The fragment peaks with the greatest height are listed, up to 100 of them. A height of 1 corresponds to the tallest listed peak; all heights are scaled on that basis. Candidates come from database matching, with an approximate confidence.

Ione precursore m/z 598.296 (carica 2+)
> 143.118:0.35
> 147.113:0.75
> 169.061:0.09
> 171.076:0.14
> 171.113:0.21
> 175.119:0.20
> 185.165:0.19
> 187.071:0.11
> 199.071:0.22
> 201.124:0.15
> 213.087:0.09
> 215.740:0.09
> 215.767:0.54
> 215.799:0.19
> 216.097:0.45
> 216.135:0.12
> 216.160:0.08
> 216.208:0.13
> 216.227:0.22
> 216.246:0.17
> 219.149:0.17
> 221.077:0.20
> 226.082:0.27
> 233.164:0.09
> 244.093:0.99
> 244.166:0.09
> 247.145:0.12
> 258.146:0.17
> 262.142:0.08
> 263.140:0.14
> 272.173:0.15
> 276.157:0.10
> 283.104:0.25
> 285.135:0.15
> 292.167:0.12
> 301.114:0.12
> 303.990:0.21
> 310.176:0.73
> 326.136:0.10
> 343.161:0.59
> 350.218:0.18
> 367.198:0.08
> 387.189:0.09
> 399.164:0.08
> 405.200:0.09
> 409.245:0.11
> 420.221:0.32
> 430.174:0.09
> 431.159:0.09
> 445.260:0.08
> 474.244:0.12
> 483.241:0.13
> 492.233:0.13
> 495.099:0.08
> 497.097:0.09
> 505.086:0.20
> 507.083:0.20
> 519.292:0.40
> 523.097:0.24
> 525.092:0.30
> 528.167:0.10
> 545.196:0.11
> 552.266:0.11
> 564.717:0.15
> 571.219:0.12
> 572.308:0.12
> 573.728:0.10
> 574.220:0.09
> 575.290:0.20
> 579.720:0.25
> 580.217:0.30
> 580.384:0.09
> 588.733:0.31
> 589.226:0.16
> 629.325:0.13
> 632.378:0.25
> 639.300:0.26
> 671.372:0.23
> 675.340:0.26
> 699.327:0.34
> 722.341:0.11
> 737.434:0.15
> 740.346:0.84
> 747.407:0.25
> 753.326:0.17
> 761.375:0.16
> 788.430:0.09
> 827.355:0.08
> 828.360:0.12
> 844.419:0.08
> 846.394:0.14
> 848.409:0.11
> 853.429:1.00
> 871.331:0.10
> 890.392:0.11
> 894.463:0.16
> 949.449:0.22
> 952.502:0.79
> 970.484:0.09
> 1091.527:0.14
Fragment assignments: y1 (147.113), a2 (216.097), b2-H2O (226.082), b2 (244.093), y2-H2O (258.146), y2 (276.157), b3-NH3 (326.136), b3 (343.161), y3-H2O (387.189), y3 (405.200), y4 (552.266), y5 (639.300), y6-H2O (722.341), y6 (740.346), y7 (853.429), y8 (952.502)
Interpretation: NEVITSFEEK (99%)
Calculated monoisotopic mass: 1194.5768 Da; Intensity explained: 32%; Protein's organism: Bos taurus; Neutral mass: 1194.577 Da; Stretches of unproven order: N1-E2

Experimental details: The analysed material came from Bos taurus. The sample: material: testes parenchyma. Peptides were generated by digestion with trypsin. The mass spectrometer used was Q Exactive, with HCD as the fragmentation method.